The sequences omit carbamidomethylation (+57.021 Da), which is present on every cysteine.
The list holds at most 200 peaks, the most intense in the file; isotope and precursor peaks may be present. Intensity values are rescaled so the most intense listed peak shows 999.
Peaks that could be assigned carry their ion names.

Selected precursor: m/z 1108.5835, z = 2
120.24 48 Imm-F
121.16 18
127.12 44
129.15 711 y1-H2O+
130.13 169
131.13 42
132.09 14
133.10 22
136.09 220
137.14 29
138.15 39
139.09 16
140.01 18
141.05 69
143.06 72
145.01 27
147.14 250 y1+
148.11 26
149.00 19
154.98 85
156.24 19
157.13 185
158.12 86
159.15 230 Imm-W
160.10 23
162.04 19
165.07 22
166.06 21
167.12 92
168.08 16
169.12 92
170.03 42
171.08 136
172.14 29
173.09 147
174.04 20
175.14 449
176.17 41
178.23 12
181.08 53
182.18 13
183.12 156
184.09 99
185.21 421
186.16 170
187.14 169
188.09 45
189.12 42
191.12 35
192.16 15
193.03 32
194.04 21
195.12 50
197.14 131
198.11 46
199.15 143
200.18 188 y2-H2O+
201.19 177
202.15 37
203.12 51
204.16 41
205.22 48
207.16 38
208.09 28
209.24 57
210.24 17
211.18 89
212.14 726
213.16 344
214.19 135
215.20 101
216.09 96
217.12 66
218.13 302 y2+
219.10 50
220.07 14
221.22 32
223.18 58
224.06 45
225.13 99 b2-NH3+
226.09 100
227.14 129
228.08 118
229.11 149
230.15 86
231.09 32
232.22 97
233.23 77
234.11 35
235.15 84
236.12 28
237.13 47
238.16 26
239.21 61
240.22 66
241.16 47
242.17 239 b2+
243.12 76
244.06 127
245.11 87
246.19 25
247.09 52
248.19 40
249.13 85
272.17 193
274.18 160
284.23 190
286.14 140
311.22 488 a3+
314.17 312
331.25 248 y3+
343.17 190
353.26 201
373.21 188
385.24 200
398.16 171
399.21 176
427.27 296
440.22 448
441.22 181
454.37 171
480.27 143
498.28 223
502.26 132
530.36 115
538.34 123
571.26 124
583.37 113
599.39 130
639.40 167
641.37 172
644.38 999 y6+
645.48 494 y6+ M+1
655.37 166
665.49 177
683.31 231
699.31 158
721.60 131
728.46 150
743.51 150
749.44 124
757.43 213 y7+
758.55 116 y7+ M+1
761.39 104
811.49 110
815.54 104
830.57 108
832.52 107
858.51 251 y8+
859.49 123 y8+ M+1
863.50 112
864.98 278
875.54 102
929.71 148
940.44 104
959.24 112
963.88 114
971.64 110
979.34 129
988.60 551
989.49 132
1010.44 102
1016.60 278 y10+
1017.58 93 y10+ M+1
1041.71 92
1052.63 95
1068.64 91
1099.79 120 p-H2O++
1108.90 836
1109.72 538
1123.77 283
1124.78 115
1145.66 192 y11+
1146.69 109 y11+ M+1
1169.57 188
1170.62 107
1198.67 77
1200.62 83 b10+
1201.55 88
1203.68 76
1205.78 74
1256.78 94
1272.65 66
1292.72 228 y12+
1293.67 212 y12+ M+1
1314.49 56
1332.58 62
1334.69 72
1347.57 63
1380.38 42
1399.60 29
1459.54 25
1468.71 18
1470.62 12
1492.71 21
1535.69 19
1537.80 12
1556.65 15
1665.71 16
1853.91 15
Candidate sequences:
  LKPNVEGWFESATLPSELAK	99%
Chemical formula: C102H158N24O31; Matched intensity: 24%; Cleavages seen: 10 of 19; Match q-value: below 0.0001; From protein: Acyl CoA dehydrogenase (MSMEI_6506, I7GBF0); Measured neutral mass: 2215.152 Da; Order not shown by the fragments: L1-K2, P3-W8, S11-A12, P15-E17

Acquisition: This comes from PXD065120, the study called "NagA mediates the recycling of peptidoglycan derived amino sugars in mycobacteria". Source organism: Mycolicibacterium smegmatis. The proteins underwent trypsin digestion. Instrument | Orbitrap Fusion. Fragment tolerance: 0.5 m/z.